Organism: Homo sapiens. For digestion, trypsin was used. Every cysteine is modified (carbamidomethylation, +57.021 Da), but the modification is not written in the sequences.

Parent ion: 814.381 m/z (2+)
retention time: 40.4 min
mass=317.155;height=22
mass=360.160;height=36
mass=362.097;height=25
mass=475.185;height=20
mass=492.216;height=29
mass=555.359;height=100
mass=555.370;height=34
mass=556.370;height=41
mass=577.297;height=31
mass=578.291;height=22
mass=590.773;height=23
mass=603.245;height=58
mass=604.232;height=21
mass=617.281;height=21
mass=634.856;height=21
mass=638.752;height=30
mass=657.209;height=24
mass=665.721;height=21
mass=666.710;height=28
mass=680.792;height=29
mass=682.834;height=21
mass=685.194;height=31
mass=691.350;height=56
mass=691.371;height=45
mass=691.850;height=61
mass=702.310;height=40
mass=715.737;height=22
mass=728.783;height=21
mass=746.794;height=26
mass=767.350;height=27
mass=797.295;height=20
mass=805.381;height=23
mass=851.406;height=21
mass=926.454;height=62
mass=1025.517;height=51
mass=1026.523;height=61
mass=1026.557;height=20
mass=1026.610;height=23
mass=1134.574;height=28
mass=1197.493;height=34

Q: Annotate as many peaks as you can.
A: y5 = 555.359, y7 +Y[Phospho]Q = 926.454, y8 +V = 1025.517, y9++ +Q = 577.297, y11++ +LD = 691.350, b3 +DML = 360.160, b4 +D = 475.185, b5 +Q = 603.245, b6 +V = 702.310, y11-NH3++ = 682.834, p-H2O++ = 805.381, y11++ 13C = 691.850, y8 13C = 1026.523

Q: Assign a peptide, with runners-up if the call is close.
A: DMLDQVY[Phospho]QPLAVR, probability 99%

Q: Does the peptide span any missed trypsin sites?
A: None present.

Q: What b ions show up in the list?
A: b3, b4, b5 and b6.

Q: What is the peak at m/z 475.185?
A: m/z 475.185 corresponds to b4, i.e. the first 4 residues (DMLD), charge 1+.

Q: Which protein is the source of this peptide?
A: Transport and Golgi organization protein 6 homolog (TANGO6, Q9C0B7), residues 261 to 273.